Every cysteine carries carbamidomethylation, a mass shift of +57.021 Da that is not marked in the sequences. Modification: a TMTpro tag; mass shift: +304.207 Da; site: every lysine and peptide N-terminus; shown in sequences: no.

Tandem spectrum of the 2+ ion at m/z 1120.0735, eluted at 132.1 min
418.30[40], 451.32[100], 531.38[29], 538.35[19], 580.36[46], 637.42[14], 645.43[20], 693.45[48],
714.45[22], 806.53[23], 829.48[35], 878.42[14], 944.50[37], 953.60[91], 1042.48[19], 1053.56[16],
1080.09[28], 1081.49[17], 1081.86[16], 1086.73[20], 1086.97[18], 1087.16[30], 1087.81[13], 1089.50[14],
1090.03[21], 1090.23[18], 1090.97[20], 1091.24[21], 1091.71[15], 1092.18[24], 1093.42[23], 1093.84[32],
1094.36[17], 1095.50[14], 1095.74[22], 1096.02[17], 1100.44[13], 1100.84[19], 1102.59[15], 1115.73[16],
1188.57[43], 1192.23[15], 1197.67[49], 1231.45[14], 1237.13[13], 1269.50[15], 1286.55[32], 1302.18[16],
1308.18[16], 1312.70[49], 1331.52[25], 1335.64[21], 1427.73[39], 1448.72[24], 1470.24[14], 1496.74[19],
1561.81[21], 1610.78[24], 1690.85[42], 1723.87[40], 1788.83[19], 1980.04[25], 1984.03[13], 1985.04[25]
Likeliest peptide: IINS(ph)DDEDFLLEK - high, 99%
Calculated monoisotopic mass: 2238.1318 Da; Error: +0.3 ppm; Cleavages seen: 11 of 12; Species: Plasmodium falciparum; Measured neutral mass: 2238.132 Da
Identified fragments: b1 (418.30), y1 (451.32), b2 (531.38), y2 (580.36), b3 (645.43), y3 (693.45), b4-98 (714.45), y4 (806.53), b5-98 (829.48), b6-98 (944.50), y5 (953.60), b6 (1042.48), b8-98 (1188.57), y7 (1197.67), b8 (1286.55), y8 (1312.70), b9-98 (1335.64), y9 (1427.73), b10-98 (1448.72), y10-98 (1496.74), b11-98 (1561.81), y11-98 (1610.78), b12-98 (1690.85), y12-98 (1723.87), b12 (1788.83)

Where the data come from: Taxon: Plasmodium falciparum 3D7. Experimental condition: strain: 3D7; material: schizonts; treatment: compound 2 for 2 h then washout for 15 min; extract: phosphopeptides (SMOAC TiO2 and Fe-NTA), high pH reversed-phase fraction; tmt mix: PKG-GFP control, pkg T695A and pkg T695E lines (rapamycin treated), 3 biological x 2 technical replicates; fraction: 4. enzyme=trypsin. Measured on Orbitrap Eclipse (CID).